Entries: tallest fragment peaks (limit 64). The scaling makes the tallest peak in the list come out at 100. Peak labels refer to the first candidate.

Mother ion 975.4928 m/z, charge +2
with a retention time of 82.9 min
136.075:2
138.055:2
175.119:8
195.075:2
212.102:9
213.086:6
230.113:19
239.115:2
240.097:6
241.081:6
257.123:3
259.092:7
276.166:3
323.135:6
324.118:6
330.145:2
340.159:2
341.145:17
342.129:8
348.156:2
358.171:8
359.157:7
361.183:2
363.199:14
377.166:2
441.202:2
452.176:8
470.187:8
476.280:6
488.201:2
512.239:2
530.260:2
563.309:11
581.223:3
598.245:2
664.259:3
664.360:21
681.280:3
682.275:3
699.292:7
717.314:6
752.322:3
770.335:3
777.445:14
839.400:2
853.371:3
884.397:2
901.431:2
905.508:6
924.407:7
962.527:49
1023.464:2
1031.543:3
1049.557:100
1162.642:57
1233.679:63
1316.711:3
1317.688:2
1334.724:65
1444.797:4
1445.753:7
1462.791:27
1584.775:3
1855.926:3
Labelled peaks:
| m/z | ion |
|---|---|
| 175.119 | y(1) |
| 276.166 | y(2) |
| 363.199 | y(3) |
| 476.280 | y(4) |
| 563.309 | y(5) |
| 664.360 | y(6) |
| 777.445 | y(7) |
| 905.508 | y(8) |
| 962.527 | y(9) |
| 1049.557 | y(10) |
| 1162.642 | y(11) |
| 1233.679 | y(12) |
| 1334.724 | y(13) |
| 1462.791 | y(14) |
| 259.092 | b(2) |
| 488.201 | b(4) |
| 901.431 | b(8) |
| 1031.543 | y(10)-H2O |
| 1316.711 | y(13)-H2O |
| 1317.688 | y(13)-NH3 |
| 1445.753 | y(14)-NH3 |
| 241.081 | b(2)-H2O |
| 342.129 | b(3)-H2O |
| 470.187 | b(4)-H2O |
| 598.245 | b(5)-H2O |
| 699.292 | b(6)-H2O |
| 770.335 | b(7)-H2O |
| 884.397 | b(8)-NH3 |
| 212.102 | int. TQ-H2O |
| 230.113 | int. TQ |
| 257.123 | int. QQ |
| 340.159 | int. TQQ-H2O |
| 341.145 | int. ETQ-H2O |
| 358.171 | int. TQQ |
| 359.157 | int. ETQ |
Peptide matches:
#1 EETQQTALSGQITSLSTR - 0.99
Modifications: none | Molecular formula: C79H136N24O33 | Backbone bonds with an ion: 15 of 17 | Source protein: T-complex protein 11 X-linked protein 1 (MEDL_66612, A0A8S3VCE6) | Location: 415-432 | Precursor neutral mass: 1948.971 Da

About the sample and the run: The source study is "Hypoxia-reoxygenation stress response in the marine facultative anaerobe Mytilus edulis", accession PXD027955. The sample comes from Mytilus edulis. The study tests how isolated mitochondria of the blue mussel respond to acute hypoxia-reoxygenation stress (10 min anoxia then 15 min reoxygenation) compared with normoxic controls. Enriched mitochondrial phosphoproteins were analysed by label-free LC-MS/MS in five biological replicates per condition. Recorded for this sample: material: digestive gland mitochondria; extract: phosphoprotein enrichment; treatment: hypoxia-reoxygenation (10 min anoxia, 15 min reoxygenation). Proteolytic enzyme: trypsin. What were the spectra measured on? Q Exactive.